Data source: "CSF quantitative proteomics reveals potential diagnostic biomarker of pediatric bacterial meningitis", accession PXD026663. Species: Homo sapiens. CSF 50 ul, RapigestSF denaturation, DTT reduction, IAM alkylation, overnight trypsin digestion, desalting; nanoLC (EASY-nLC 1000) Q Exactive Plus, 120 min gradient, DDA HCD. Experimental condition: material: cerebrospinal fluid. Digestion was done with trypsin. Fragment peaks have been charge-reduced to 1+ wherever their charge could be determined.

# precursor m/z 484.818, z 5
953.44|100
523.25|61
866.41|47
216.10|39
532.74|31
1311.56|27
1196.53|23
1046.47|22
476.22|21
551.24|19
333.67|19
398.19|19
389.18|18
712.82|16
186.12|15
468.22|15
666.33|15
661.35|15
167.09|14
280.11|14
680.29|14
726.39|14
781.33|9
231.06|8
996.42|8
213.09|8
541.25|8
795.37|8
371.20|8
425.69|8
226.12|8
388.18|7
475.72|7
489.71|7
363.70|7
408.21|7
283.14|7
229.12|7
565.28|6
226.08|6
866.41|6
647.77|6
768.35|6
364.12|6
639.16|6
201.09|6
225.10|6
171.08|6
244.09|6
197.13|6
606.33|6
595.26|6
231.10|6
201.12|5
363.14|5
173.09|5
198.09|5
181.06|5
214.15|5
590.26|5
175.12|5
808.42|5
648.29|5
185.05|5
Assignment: GKDSYETSQLDDQSAETH[Carbamidomethyl]SHK
How sure: 80%
Runners-up: GKDSYETSQLDDQSAETHSH[Carbamidomethyl]K - 5%
Too few site-determining ions to place the modification firmly.
Protein: Osteopontin (SPP1, P10451); Location: 221-241; Neutral mass: 2419.054 Da
Interpreted peaks for the first candidate:
* 371.20 = y3
* 565.28 = y4
* 666.33 = y5
* 333.67 = y5++
* 795.37 = y6
* 398.19 = y6++
* 866.41 = y7
* 953.44 = y8
* 541.25 = y9++
* 1196.53 = y10
* 1311.56 = y11
* 712.82 = y12++
* 186.12 = b2
* 388.18 = b4
* 551.24 = b5
* 680.29 = b6
* 781.33 = b7
* 996.42 = b9
* 389.18 = y6-H2O++
* 468.22 = y8-H2O++
* 532.74 = y9-NH3++
* 647.77 = y11-NH3++
* 768.35 = y13-NH3++
* 283.14 = b3-H2O
* 425.69 = b8-H2O++
* 489.71 = b9-H2O++
* 523.25 = a5
* 173.09 = int(AE-CO)
* 198.09 = int(SQ-H2O)
* 201.09 = int(AE)
* 201.12 = int(LD-CO)
* 213.09 = int(ET-H2O)
* 216.10 = int(SQ)
* 225.10 = int(SH)
* 229.12 = int(LD)
* 231.06 = int(DD)
* 231.10 = int(ET)
* 244.09 = int(DQ)